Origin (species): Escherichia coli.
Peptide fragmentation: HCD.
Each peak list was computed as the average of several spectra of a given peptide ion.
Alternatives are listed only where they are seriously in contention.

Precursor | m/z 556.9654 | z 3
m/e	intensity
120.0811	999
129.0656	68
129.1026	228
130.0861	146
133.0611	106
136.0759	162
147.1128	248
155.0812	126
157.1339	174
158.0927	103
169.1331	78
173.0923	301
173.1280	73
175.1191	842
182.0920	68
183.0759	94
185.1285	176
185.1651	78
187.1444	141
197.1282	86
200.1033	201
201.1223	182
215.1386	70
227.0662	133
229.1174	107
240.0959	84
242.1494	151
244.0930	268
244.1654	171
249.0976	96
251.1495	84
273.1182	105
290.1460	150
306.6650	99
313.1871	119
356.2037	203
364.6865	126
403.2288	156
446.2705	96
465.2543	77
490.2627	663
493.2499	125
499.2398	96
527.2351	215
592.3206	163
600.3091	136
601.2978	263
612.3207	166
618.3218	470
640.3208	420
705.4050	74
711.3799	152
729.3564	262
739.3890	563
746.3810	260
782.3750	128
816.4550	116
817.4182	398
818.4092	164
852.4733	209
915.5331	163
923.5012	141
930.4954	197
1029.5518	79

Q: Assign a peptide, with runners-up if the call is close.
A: FGGQHLVIAQQSLDR
Match confidence: 0.99

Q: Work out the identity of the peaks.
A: 120.08 = F immonium | 175.12 = y1 | 490.26 = y4 | 739.39 = b7 | 618.32 = y5 | 640.32 = b6 | 817.42 = y7 | 601.30 = y5-NH3 | 729.36 = y6-NH3 | 746.38 = y6 | 527.24 = b5 | 852.47 = b8 | 200.10 = AQ internal | 930.50 = y8 | 201.12 = SL internal | 185.13 = IA internal | 157.13 = IA-CO internal | 612.32 = a6 | 818.41 = y7 M+1 | 403.23 = y3 | 290.15 = y2 | 923.50 = b9 | 600.31 = y5-H2O | 364.69 = y6-H2O^2 | 313.19 = IAQ internal | 229.12 = LD internal | 273.12 = y2-NH3 | 158.09 = y1-NH3 | 499.24 = a5 | 251.15 = HL internal | 173.13 = SL-CO internal

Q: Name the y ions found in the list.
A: y1, y2, y3, y4, y5, y6, y7 and y8.

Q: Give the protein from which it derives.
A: Probable ketoamine kinase YniA (yniA, P77739), residues 268 to 282.

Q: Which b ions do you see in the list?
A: b5, b6, b7, b8 and b9.

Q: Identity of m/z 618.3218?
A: m/z: 618.3218 | Ion: y5 | Description: the last 5 residues (QSLDR), charge 1+